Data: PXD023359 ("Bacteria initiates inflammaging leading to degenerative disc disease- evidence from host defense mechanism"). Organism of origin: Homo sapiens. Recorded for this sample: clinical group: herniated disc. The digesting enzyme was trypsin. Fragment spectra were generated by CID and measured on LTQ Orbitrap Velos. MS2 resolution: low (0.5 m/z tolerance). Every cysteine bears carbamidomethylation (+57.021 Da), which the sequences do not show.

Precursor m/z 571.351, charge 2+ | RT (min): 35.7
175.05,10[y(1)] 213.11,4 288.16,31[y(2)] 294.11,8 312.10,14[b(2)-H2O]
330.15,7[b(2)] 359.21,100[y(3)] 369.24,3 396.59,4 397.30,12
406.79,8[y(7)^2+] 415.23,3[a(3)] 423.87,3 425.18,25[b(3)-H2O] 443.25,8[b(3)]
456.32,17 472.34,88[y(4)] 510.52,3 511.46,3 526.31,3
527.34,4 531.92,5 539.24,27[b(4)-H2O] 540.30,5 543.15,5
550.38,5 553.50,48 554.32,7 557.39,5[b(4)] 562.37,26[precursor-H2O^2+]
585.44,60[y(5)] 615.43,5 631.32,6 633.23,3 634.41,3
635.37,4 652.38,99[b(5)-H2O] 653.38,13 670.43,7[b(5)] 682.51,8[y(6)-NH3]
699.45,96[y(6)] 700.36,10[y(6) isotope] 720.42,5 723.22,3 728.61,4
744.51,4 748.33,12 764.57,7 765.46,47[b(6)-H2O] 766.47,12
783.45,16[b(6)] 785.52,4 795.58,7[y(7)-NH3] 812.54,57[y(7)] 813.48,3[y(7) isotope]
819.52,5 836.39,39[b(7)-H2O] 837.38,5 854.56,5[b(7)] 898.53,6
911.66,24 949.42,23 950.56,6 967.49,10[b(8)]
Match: [Acetyl]-MRLNLLALR
ID confidence: 45%
Could also be: [Acetyl]-MLRNLLALR 30%
The peaks leave doubt about the order of one residue pair.
Observed mass: 1140.687 Da